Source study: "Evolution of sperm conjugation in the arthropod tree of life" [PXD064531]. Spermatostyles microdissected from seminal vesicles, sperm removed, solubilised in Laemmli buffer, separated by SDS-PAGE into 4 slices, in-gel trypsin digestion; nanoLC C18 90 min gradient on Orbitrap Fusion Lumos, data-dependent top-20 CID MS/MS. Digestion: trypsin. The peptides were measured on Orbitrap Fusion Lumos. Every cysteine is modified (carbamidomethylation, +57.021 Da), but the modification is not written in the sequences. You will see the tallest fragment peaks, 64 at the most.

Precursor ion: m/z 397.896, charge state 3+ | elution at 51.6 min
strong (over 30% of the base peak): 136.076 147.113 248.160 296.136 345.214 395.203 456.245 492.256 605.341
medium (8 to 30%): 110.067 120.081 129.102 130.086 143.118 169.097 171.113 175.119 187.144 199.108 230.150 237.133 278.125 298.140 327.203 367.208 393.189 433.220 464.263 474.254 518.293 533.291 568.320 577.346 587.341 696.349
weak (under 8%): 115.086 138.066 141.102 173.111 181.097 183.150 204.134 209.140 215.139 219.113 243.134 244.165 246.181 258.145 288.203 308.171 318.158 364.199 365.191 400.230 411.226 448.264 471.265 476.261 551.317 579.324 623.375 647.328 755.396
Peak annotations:
m/z 147.113: y1 +K
m/z 248.160: y2 +T
m/z 345.214: y3 +P
m/z 173.111: y3^2
m/z 474.254: y4 +E
m/z 587.341: y5 +I
m/z 296.136: b3 +SAH
m/z 395.203: b4 +V
m/z 492.256: b5 +P
m/z 605.341: b6 +I
m/z 129.102: y1-18
m/z 130.086: y1-17
m/z 230.150: y2-18
m/z 327.203: y3-18
m/z 456.245: y4-18
m/z 278.125: b3-18
m/z 367.208: a4
m/z 464.263: a5
m/z 577.346: a6
m/z 171.113: int. PT-28
m/z 181.097: int. PT-18
m/z 199.108: int. PT
m/z 209.140: int. HV-28
m/z 215.139: int. IE-28
m/z 237.133: int. HV
m/z 243.134: int. IE
m/z 308.171: int. AHV
Peptide: SAHVPIIEPTK
P(correct): 0.99
PTMs: none; Molecular formula: C54H90N14O16; Monoisotopic mass: 1190.6659 Da; Cleavages seen: 8 of 10; Residues the ladder does not order: S1-H3